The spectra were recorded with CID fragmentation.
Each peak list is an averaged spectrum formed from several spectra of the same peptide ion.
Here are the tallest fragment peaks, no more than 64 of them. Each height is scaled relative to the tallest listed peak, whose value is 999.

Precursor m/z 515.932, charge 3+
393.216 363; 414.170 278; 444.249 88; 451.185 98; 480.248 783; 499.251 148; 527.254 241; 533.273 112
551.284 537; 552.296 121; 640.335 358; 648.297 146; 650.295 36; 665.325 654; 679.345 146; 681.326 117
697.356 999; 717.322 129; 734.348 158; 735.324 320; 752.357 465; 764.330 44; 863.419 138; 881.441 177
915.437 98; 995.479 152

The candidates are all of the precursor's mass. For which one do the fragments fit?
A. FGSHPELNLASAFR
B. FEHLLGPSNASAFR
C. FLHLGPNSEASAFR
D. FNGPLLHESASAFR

It's B: FEHLLGPSNASAFR. Count of matched b and y ions: 4 for A, 11 for B, 5 for C and 4 for D.

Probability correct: 0.99
Interpreted peaks: b6 at 697.356; y4 at 480.248; y6 at 665.325; y5 at 551.284; y7 at 752.357; y3 at 393.216; b5 at 640.335; y7-17 at 735.324; b3 at 414.170; b4 at 527.254; b8 at 881.441; y7-18 at 734.348; b9 at 995.479; a4 at 499.251; y6-17 at 648.297; b6-18 at 679.345; b8-18 at 863.419; y5 13C at 552.296; y5-18 at 533.273